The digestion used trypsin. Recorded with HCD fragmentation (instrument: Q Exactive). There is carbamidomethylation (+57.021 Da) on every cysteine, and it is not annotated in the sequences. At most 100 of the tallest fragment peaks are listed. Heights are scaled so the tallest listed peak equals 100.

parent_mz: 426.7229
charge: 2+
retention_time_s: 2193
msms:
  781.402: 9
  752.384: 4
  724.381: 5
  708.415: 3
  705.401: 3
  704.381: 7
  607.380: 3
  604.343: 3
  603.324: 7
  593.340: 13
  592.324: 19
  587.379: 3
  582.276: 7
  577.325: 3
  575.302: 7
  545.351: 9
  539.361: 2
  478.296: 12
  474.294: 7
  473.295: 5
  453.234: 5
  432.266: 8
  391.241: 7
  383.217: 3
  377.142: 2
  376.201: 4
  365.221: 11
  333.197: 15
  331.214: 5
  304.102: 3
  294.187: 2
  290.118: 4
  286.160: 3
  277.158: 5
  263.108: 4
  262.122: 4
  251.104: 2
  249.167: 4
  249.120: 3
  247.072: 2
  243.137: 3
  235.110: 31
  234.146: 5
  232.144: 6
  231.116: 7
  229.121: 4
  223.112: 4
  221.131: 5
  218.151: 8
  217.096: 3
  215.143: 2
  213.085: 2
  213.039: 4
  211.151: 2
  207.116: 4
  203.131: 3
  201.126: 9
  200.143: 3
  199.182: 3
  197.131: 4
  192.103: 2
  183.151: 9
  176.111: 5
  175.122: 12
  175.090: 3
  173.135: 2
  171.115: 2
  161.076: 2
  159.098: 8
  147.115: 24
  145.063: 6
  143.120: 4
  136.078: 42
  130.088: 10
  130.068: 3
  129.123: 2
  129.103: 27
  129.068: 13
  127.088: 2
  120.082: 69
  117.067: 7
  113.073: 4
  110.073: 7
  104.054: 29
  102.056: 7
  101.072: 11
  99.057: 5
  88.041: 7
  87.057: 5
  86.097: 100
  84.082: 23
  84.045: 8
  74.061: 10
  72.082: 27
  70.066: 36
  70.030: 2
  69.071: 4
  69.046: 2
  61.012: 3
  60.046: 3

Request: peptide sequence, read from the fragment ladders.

The precursor's neutral mass is 851.431 Da, given m/z 426.7229 and charge 2+.

y ladder as read from the C-terminus, with water plus a proton (19.018) as the base:
y1 147.115: +128.097 = K
y2 218.151: +71.036 = A
y3 365.221: +147.070 = F
y4 478.296: +113.075 = L/I
y5 593.340: +115.044 = D
y6 724.381: +131.041 = M
y7 781.402: +57.021 = G
From the final y ion to the full peptide (MH+): 71.04 = A

The peptide comes out as AGMDIFAK, calculated mass 851.421 Da. The masses do not tell L from I, so that choice is not read from the ladders.

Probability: 0.99
Explained peaks: 84.082 [immonium K-NH3], 86.097 [immonium L/I], 88.041 [immonium D], 101.072 [a2], 104.054 [immonium M], 120.082 [immonium F], 129.068 [b2], 129.103 [y1-H2O], 130.088 [y1-NH3], 147.115 [y1], 200.143 [y2-H2O], 201.126 [y2-NH3], 218.151 [y2], 304.102 [internal-GMD], 365.221 [y3], 478.296 [y4], 593.340 [y5], 724.381 [y6], 781.402 [y7]